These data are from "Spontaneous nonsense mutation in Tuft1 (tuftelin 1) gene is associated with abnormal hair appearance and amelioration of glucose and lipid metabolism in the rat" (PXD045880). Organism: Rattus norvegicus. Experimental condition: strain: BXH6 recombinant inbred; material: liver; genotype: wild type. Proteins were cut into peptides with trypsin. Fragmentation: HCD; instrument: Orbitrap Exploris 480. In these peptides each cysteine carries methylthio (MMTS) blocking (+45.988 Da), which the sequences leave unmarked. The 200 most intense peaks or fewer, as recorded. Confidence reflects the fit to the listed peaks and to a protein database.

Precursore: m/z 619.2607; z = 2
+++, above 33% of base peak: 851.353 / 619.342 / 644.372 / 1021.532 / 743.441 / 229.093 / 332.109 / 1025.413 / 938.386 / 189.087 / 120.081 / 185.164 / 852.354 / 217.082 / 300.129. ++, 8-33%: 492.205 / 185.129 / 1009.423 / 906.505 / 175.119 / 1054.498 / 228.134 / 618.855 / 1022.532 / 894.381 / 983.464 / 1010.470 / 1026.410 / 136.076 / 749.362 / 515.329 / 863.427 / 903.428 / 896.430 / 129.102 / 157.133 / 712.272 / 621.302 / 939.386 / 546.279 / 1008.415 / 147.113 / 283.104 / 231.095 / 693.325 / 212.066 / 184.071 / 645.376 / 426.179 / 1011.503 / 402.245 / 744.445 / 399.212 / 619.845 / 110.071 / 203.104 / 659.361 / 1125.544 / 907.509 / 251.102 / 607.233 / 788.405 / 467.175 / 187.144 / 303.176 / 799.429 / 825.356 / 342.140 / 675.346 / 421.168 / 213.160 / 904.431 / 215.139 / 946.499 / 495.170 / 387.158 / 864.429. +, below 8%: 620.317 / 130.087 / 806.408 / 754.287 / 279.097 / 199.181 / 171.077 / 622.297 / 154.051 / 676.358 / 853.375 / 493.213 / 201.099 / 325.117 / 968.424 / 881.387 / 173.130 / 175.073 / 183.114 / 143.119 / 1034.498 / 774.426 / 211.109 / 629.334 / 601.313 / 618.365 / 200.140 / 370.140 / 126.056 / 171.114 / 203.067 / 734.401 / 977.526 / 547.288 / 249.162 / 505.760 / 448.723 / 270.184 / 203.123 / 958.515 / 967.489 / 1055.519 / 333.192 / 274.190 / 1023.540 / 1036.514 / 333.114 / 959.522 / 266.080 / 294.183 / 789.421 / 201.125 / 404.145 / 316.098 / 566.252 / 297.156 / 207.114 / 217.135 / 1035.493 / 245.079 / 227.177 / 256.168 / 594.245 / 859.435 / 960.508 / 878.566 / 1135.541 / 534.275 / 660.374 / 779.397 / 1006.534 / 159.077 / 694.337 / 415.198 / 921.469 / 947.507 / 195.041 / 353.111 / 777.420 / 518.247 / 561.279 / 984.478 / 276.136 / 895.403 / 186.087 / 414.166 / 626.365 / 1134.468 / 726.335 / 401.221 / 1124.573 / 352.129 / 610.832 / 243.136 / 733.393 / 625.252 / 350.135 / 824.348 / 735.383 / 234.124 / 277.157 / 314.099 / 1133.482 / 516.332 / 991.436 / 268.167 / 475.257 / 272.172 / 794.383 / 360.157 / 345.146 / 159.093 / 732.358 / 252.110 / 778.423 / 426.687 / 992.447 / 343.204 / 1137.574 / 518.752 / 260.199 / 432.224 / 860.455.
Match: NNASPFDAPCR
Conf.: 99%
Could also be: -
Modified residues: only the fixed ones
Chemical formula: C50H76N16O17S2
Monoisotopic mass: 1236.5016 Da
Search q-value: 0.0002
Organism: Rattus norvegicus
Assignments: 120.081 = immonium F; 175.119 = y_1+; 201.099 = a_2+; 212.066 = b_2-NH3+; 229.093 = b_2+; 283.104 = b_3-NH3+; 300.129 = b_3+; 360.157 = internal PFD; 387.158 = b_4+; 404.145 = y_3-NH3+; 421.168 = y_3+; 426.179 = y_7++; 492.205 = y_4+; 493.213 = y_4+ M+1; 607.233 = y_5+; 851.353 = y_7+; 852.354 = y_7+ M+1; 938.386 = y_8+; 939.386 = y_8+ M+1; 1009.423 = y_9+
Probably co-isolated: LAASFQSMEVR, charge 2, m/z 619.82; its peaks: 185.129 = b_2+; 256.168 = b_3+; 621.302 = y_5+; 749.362 = y_6+; 896.430 = y_7+; 983.464 = y_8+; 1054.498 = y_9+